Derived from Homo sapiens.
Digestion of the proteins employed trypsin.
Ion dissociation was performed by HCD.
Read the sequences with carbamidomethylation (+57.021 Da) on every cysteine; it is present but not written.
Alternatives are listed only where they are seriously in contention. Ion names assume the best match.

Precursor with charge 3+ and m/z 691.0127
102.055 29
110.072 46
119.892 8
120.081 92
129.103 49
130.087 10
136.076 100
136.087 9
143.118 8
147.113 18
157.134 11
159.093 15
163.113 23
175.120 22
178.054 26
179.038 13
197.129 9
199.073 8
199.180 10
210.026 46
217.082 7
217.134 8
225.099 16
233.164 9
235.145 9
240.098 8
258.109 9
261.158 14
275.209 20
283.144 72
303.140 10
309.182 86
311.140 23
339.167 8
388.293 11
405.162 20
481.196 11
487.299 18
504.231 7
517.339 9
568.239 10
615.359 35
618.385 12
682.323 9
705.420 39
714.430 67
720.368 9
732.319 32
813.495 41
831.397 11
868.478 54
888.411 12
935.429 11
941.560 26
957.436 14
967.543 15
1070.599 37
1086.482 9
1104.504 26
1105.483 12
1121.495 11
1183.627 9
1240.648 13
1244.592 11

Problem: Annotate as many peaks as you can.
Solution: 147.113 (y1), 275.209 (y2), 388.293 (y3), 517.339 (y4), 618.385 (y5), 705.420 (y6), 868.478 (y7), 967.543 (y8), 1183.627 (y10), 1240.648 (y11), 197.129 (b2), 504.231 (b4), 732.319 (b6), 831.397 (b7), 888.411 (b8), 1104.504 (b10), 129.103 (y1-H2O), 130.087 (y1-NH3), 957.436 (b9-H2O), 1086.482 (b10-H2O), 405.162 (internal PFC), 481.196 (internal YSTE), 102.055 (imm. E), 120.081 (imm. F), 136.076 (imm. Y)

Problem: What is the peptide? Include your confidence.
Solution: {"VPFCPMVGSEVYSTEIKK": 0.99}
Another precursor seems to contribute: FYEQVVQAIQR (2+, m/z 690.87): 175.120 (y1), 311.140 (b2), 487.299 (y4), 568.239 (b4), 615.359 (y5), 714.430 (y6), 813.495 (y7), 941.560 (y8), 1070.599 (y9)